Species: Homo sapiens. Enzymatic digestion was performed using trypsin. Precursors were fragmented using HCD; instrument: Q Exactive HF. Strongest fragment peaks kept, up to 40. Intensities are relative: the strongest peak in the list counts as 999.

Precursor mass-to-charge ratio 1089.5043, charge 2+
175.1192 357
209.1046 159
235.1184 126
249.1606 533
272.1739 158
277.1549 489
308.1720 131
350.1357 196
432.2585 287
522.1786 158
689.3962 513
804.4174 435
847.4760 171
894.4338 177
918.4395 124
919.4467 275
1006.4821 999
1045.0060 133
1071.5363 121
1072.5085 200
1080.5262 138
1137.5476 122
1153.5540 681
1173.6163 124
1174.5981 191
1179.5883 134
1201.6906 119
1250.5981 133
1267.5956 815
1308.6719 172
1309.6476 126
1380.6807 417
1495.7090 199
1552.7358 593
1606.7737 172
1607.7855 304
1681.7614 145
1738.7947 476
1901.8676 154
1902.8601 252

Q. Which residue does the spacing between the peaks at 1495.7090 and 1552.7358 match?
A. The step is 57.0268; glycine (G) has residue mass 57.0215 and matches it.

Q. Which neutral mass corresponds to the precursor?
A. It comes to 2176.994 Da, via (m/z − 1.00728) × 2.

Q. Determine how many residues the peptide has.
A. Number of residues: 20.

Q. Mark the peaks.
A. 175.1192 [y1], 432.2585 [y4], 689.3962 [y7], 804.4174 [y8], 919.4467 [y9], 1006.4821 [y10], 1153.5540 [y11], 1267.5956 [y12], 1380.6807 [y13], 1495.7090 [y14], 1552.7358 [y15], 1681.7614 [y16], 1738.7947 [y17], 1901.8676 [y18], 277.1549 [b2], 249.1606 [a2], 350.1357 [YGE internal], 1902.8601 [y18 M+1]

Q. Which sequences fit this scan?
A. YLYGEGDLNFSDDSGISGLR
ID confidence: 0.99

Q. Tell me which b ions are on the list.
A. b2.

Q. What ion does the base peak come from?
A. m/z 1006.4821 is labelled y10, which refers to the last 10 residues (SDDSGISGLR), charge 1+.